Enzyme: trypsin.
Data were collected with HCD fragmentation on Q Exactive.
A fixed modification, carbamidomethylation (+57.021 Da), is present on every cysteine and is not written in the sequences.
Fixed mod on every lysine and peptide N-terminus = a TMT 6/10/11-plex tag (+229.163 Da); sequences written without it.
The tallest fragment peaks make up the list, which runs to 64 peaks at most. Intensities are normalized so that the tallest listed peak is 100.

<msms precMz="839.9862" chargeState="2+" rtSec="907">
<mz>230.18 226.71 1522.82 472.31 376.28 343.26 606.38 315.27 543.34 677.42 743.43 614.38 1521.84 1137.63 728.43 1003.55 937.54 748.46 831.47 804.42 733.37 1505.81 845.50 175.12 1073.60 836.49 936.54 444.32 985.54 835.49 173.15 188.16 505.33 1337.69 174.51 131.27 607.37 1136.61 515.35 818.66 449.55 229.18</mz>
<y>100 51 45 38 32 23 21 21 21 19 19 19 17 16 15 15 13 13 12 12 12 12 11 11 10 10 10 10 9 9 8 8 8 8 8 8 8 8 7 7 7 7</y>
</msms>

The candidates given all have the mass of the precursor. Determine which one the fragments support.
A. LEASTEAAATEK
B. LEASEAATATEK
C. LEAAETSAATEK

The answer is C. b and y ions matched to peaks: 10 for A, 9 for B and 13 for C.

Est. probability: 0.99
Identified fragments:
230.18  tag ion
472.31  b2
376.28  y1
343.26  b1
606.38  y3
315.27  a1
543.34  b3
677.42  y4
743.43  b5
614.38  b4
748.46  y5
831.47  parent-NH3^2+
936.54  y7
835.49  y6
505.33  y2
1136.61  y9
515.35  a3